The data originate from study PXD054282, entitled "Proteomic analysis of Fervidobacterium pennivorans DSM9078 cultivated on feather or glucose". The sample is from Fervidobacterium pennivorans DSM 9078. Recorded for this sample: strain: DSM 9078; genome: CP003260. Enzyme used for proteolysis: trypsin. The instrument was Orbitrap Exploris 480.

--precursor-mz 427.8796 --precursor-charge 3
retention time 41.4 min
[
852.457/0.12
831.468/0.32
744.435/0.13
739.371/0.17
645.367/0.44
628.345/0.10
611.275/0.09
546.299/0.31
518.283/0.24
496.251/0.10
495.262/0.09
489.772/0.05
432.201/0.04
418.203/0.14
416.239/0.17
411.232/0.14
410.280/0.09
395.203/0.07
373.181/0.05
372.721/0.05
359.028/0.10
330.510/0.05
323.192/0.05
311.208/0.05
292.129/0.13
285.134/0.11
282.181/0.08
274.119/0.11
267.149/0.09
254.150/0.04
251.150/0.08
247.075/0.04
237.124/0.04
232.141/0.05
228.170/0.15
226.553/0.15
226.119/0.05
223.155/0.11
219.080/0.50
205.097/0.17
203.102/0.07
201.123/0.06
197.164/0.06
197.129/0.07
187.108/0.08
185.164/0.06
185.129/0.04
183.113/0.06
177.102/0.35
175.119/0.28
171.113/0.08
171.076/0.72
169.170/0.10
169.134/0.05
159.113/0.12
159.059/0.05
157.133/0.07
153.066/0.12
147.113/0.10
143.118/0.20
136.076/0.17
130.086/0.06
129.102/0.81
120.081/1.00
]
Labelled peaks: 175.12 -> y(1)+; 418.20 -> y(3)+; 546.30 -> y(4)+; 645.37 -> y(5)+; 744.44 -> y(6)+; 372.72 -> y(6)++; 831.47 -> y(7)+; 416.24 -> y(7)++; 489.77 -> y(8)++; 518.28 -> y(9)++; 247.08 -> b(2)+; 628.35 -> y(5)-NH3+; 219.08 -> a(2)+; 274.12 -> internal-GFS-H2O; 292.13 -> internal-GFS; 120.08 -> Imm-F
Hits:
1. DMGFSVVKNER [0.99]
Precursor error: -1.1 ppm
Matched intensity: 41%
Cleavages seen: 8 of 10
Source protein: Periplasmic protein (DUF2233) (Ferpe_0083, H9U9Q2)
Organism: Fervidobacterium pennivorans
Observed mass: 1280.617 Da
Residues whose order the peaks leave open: D1-M2, N9-E10